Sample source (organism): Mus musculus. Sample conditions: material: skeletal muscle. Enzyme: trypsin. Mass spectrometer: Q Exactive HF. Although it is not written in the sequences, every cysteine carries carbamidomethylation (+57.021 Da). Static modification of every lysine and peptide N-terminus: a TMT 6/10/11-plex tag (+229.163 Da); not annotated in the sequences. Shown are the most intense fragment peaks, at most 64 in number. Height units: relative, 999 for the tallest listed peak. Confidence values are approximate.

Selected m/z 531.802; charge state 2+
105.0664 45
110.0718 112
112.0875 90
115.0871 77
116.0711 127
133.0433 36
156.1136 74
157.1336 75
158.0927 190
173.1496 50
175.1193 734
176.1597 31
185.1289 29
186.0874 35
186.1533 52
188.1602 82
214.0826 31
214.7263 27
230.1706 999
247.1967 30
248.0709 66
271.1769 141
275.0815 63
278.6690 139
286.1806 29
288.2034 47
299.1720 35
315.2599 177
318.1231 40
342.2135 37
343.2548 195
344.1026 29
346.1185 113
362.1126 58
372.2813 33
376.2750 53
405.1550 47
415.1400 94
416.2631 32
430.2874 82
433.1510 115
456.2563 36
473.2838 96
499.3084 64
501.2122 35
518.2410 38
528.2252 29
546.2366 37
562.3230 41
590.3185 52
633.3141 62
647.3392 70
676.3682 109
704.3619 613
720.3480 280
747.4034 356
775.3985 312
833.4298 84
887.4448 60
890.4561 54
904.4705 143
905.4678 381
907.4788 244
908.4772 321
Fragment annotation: 175.1193 (y1 +R), 288.2034 (y2 +I), 416.2631 (y4 +GA), 473.2838 (y5 +G), 633.3141 (y6 +C), 720.3480 (y7 +S), 343.2548 (b1 +I), 430.2874 (b2 +S), 590.3185 (b3 +C), 647.3392 (b4 +G), 704.3619 (b5 +G), 775.3985 (b6 +A), 158.0927 (y1-17), 271.1769 (y2-17), 342.2135 (y3-17), 456.2563 (y5-17), 315.2599 (a1), 562.3230 (a3), 676.3682 (a5), 747.4034 (a6), 186.0874 (internal-GGA), 275.0815 (internal-CGG), 299.1720 (internal-GGAI), 346.1185 (internal-CGGA), 362.1126 (internal-SCGG), 112.0875 (R-17 immonium), 133.0433 (C(cam) immonium), 230.1706 (whole tag)
Peptide matches:
1. ISCGGAIR, probability 0.99
Molecular formula: C41[13C]4H80N13[15N]O13S
Matched intensity: 63%
Backbone bonds with an ion: 7 of 7
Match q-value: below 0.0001
From protein: Titin (Ttn, A2ASS6)
Species: Mus musculus
Precursor neutral mass: 1061.589 Da
Order taken from the database: none